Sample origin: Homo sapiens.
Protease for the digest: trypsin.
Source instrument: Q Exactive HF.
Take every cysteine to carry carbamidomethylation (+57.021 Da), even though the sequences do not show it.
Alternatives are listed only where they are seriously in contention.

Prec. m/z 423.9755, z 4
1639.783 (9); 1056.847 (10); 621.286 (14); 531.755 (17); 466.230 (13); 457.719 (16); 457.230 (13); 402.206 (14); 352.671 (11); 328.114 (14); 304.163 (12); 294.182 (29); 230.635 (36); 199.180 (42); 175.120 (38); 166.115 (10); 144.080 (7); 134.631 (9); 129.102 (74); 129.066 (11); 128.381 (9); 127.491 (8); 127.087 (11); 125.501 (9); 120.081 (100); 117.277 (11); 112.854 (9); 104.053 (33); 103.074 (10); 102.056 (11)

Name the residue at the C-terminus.
Arginine, R.

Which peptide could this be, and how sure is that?
LKEIFMQVEDERR, probability 98%

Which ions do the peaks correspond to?
ion	m/z
imm. E	102.06
imm. M	104.05
imm. F	120.08
y_2(2+)	166.12
y_1	175.12
y_3(2+)	230.64
y_5(2+)	352.67
y_6(2+)	402.21
y_7-18(2+)	457.23
y_7-17(2+)	457.72
y_8(2+)	531.76